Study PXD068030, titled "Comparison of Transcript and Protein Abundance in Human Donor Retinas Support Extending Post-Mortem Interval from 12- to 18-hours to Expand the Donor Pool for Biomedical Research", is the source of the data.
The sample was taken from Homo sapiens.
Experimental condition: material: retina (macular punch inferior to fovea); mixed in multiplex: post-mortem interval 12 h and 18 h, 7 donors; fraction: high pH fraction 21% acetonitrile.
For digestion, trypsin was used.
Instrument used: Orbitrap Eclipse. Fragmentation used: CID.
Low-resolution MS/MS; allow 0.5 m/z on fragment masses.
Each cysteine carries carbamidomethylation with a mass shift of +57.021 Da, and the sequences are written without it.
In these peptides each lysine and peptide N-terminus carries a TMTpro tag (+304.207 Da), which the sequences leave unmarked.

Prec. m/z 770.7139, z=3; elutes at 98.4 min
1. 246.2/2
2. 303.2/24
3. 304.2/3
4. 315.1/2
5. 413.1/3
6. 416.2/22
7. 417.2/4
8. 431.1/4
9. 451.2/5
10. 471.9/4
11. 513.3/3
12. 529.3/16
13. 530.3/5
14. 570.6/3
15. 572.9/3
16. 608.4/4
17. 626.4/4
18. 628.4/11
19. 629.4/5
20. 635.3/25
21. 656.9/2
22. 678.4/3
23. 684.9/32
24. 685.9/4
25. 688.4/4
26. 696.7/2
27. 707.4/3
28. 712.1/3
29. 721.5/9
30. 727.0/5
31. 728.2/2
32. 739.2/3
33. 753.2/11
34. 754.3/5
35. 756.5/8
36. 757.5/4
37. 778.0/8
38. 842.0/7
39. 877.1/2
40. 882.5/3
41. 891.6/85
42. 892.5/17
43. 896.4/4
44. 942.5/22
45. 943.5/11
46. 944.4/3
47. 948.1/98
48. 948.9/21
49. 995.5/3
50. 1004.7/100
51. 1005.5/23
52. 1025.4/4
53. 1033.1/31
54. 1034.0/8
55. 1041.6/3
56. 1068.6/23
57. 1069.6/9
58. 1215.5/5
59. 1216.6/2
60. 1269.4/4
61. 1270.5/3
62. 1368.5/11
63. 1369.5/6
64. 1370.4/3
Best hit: MN[Deamidated]SEEEDEVWQVIIGAR, probability 90%
PTMs: deamidation on N2; Elemental formula: C93[13C]7H157N23[15N]2O35S; Theoretical neutral mass: 2309.1170 Da; Bonds covered: 11 of 16; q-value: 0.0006; Organism: Homo sapiens; Measured neutral mass: 2309.120 Da; Residues the ladder does not order: M1-E5, D7-E8
Annotation:
1. 246.2/2 "y2"
2. 303.2/24 "y3"
3. 304.2/3 "n/a"
4. 315.1/2 "n/a"
5. 413.1/3 "n/a"
6. 416.2/22 "y4"
7. 417.2/4 "y4 iso1"
8. 431.1/4 "n/a"
9. 451.2/5 "n/a"
10. 471.9/4 "y8^2"
11. 513.3/3 "n/a"
12. 529.3/16 "y5"
13. 530.3/5 "y5 iso1"
14. 570.6/3 "n/a"
15. 572.9/3 "n/a"
16. 608.4/4 "n/a"
17. 626.4/4 "b8-18^2"
18. 628.4/11 "y6"
19. 629.4/5 "y6 iso1"
20. 635.3/25 "b8^2"
21. 656.9/2 "n/a"
22. 678.4/3 "n/a"
23. 684.9/32 "b9^2"
24. 685.9/4 "n/a"
25. 688.4/4 "n/a"
26. 696.7/2 "n/a"
27. 707.4/3 "n/a"
28. 712.1/3 "n/a"
29. 721.5/9 "n/a"
30. 727.0/5 "n/a"
31. 728.2/2 "n/a"
32. 739.2/3 "n/a"
33. 753.2/11 "n/a"
34. 754.3/5 "n/a"
35. 756.5/8 "y7"
36. 757.5/4 "y7 iso1"
37. 778.0/8 "b10^2"
38. 842.0/7 "b11^2"
39. 877.1/2 "n/a"
40. 882.5/3 "b12-18^2"
41. 891.6/85 "b12^2"
42. 892.5/17 "n/a"
43. 896.4/4 "b5"
44. 942.5/22 "y8"
45. 943.5/11 "y8 iso1"
46. 944.4/3 "n/a"
47. 948.1/98 "b13^2"
48. 948.9/21 "n/a"
49. 995.5/3 "b14-18^2"
50. 1004.7/100 "b14^2"
51. 1005.5/23 "n/a"
52. 1025.4/4 "b6"
53. 1033.1/31 "b15^2"
54. 1034.0/8 "n/a"
55. 1041.6/3 "y9"
56. 1068.6/23 "b16^2"
57. 1069.6/9 "n/a"
58. 1215.5/5 "n/a"
59. 1216.6/2 "n/a"
60. 1269.4/4 "b8"
61. 1270.5/3 "b8 iso1"
62. 1368.5/11 "b9"
63. 1369.5/6 "b9 iso1"
64. 1370.4/3 "n/a"